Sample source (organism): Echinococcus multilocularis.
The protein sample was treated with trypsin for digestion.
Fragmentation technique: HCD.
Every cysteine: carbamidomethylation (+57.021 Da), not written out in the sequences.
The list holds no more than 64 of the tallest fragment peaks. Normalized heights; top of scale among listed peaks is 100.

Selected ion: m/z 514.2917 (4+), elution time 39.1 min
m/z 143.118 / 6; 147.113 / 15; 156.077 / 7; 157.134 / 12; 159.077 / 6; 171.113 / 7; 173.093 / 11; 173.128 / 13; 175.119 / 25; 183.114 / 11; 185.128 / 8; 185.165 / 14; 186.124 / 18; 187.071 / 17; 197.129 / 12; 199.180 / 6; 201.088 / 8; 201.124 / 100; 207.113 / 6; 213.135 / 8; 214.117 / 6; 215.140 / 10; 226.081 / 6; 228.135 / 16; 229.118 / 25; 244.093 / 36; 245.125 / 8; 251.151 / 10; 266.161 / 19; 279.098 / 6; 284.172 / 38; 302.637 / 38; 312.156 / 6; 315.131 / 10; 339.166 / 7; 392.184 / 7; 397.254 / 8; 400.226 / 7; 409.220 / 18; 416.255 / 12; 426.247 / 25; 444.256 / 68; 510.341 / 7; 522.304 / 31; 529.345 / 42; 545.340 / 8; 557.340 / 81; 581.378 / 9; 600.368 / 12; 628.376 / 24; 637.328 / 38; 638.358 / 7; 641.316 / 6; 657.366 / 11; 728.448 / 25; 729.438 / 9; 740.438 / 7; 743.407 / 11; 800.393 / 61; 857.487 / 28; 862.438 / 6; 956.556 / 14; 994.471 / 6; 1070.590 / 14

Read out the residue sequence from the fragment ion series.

The neutral mass of the precursor (m/z 514.2917, 4+) is 2053.138 Da.

Series: y; read from: C-terminus; start: water plus a proton (19.018):
y1 147.113: +128.095 = K
y2 284.172: +137.059 = H
y3 397.254: +113.082 = L/I
y4 510.341: +113.087 = L/I
y5 581.378: +71.037 = A
y6 728.448: +147.070 = F
y7 857.487: +129.039 = E
y8 956.556: +99.069 = V
y9 1070.590: +114.034 = N
From: last y ion; to: whole peptide (MH+); difference: 983.55 = a gap, not read here

Take a proton (1.007) as the start and read the b series from the N-terminus:
b ion 444.256: +443.249 = a gap, not read here
b ion 557.340: +113.084 = L/I
b ion 628.376: +71.036 = A
b ion 743.407: +115.031 = D

From b 743.407, y 1070.590 and the neutral mass: 241.16 = a gap (could be L/I + Q, in either order)

Result: <443.249>LAD<241.16>NVEFALLHK, incomplete where a mass is shown. L is written for L/I.

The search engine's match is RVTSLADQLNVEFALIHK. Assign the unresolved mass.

- RVTS: calculated 443.249, observed 443.249
- QL: calculated 241.143, observed 241.16
Total: 2053.132 Da calculated, 2053.138 Da from the precursor.

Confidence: secure, 99%
Peaks accounted for: 147.113 [y1] | 214.117 [b4-NH3++] | 266.161 [y2-H2O] | 284.172 [y2] | 315.131 [internal ADQ] | 397.254 [y3] | 426.247 [b4-H2O] | 444.256 [b4] | 510.341 [y4] | 529.345 [a5] | 557.340 [b5] | 581.378 [y5] | 628.376 [b6] | 728.448 [y6] | 743.407 [b7] | 857.487 [y7] | 956.556 [y8] | 1070.590 [y9]